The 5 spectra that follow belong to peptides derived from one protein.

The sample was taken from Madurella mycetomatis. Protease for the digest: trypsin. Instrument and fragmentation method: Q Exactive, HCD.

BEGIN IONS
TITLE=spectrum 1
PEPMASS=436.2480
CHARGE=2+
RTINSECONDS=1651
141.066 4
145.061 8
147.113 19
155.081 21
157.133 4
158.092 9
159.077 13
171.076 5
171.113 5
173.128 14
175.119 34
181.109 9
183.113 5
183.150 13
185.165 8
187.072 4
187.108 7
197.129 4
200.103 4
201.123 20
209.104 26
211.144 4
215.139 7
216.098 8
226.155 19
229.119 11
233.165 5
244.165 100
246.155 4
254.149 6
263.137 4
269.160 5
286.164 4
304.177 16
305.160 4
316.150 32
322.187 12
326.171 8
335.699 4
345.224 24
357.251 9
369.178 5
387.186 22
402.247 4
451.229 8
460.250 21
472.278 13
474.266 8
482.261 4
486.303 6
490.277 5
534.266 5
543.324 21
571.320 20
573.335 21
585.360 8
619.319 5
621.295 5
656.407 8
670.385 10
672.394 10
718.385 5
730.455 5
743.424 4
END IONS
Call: GAASLDIPK, 0.99
Fragment ions:
244.17	y2
316.15	int SLD
387.19	int ASLD
147.11	y1
226.16	y2-H2O
472.28	y4
672.39	y6
357.25	y3
585.36	y5
326.17	int DIP
743.42	y7
200.10	b3

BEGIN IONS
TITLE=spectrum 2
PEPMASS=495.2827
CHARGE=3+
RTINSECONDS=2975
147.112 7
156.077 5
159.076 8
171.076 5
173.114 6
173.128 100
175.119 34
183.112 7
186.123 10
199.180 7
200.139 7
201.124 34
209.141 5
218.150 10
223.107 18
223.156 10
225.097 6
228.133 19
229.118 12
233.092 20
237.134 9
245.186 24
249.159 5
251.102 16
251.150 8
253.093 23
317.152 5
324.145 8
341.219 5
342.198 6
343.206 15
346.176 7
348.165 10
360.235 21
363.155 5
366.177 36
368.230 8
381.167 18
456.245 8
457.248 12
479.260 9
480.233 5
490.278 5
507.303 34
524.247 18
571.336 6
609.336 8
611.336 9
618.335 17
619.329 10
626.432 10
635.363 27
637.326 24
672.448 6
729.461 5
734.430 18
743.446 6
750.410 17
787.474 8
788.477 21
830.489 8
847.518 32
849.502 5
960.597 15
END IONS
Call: SALDHLLVQFGKR, 0.99
Fragment ions:
366.18	int LDH
507.30	y4
175.12	y1
847.52	y7
635.36	y5
637.33	b6
360.24	y3
524.25	b5
734.43	y6
618.34	y5-NH3
750.41	b7
343.21	y3-NH3
960.60	y8
619.33	b6-H2O
479.26	int LDHL
609.34	a6
830.49	y7-NH3
159.08	b2
341.22	int LVQ
490.28	y4-NH3

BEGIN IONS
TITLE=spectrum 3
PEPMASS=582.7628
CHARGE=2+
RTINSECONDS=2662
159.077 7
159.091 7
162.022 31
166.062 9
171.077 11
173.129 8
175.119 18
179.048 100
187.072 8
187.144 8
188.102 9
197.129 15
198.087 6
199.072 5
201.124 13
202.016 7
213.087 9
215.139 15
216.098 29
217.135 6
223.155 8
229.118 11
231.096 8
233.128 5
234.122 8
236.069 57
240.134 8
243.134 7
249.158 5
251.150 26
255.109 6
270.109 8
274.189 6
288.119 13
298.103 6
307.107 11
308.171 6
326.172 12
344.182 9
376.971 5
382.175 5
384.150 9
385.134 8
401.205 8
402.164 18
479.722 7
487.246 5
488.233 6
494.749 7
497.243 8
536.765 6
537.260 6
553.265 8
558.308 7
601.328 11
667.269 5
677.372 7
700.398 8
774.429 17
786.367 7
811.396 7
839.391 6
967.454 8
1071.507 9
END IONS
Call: NTGEITELAGC[Carbamidomethyl], 0.99
Fragment ions:
179.05	y1
236.07	y2
216.10	b2
402.16	b4
288.12	int TGE
326.17	int EIT-H2O
307.11	y3
188.10	a2
384.15	b4-H2O
344.18	int EIT
270.11	int TGE-H2O
385.13	b4-NH3
401.21	int TGEI
255.11	b3-H2O
198.09	b2-H2O
199.07	b2-NH3

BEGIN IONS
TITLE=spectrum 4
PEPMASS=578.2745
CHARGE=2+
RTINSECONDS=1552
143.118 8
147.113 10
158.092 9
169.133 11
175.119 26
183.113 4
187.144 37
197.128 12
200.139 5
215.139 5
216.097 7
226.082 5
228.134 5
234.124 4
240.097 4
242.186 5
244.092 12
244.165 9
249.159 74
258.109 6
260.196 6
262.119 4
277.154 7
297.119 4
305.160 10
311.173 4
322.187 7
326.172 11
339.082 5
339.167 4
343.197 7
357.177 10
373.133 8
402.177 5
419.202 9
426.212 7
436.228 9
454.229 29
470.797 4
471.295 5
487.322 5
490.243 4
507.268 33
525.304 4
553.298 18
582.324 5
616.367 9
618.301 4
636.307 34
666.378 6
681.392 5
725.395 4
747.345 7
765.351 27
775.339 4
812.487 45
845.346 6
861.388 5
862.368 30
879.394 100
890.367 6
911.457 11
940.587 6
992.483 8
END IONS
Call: YINEEANFR, 0.99
Fragment ions:
879.39	y7
249.16	a2
636.31	y5
507.27	y4
862.37	y7-NH3
765.35	y6
175.12	y1
244.09	int NE
305.16	y2-NH3
357.18	int INE
419.20	y3-NH3
158.09	y1-NH3
436.23	y3
992.48	y8
373.13	int NEE
747.35	y6-H2O
322.19	y2
216.10	int NE-CO
277.15	b2
226.08	int NE-H2O
228.13	int IN
861.39	y7-H2O
200.14	int IN-CO
618.30	y5-H2O
339.17	int INE-H2O
490.24	y4-NH3
234.12	int NF-CO
262.12	int NF

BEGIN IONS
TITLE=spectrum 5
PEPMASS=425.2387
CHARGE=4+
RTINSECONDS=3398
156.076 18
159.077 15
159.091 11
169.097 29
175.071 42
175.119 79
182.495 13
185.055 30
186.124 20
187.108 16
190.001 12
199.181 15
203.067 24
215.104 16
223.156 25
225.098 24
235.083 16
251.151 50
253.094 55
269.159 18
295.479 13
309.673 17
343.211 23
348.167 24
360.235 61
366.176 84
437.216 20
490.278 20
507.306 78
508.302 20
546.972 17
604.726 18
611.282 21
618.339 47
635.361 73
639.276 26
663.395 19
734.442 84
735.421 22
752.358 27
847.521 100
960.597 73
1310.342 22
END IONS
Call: VDSALDHLLVQFGKR, 0.99
Fragment ions:
847.52	y7
366.18	int LDH
734.44	y6
175.12	y1
507.31	y4
635.36	y5
960.60	y8
360.24	y3
253.09	int DH
251.15	int HL
618.34	y5-NH3
175.07	int DS-CO
185.06	int DS-H2O
223.16	int HL-CO
225.10	int DH-CO
203.07	int DS
343.21	y3-NH3
437.22	int ALDH
186.12	int GK
490.28	y4-NH3
663.40	y11^2
309.67	y5-NH3^2
187.11	a2
215.10	b2
159.08	int SA

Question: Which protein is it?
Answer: Transaldolase (MMYC01_207653, A0A175VW03).

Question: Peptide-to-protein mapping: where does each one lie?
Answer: VDSALDHLLVQFGKR (71-85), SALDHLLVQFGKR (73-85), NTGEITELAGC (233-243), GAASLDIPK (271-279), YINEEANFR (282-290).

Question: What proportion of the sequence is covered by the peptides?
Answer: 44 of 326 residues, which is 13%.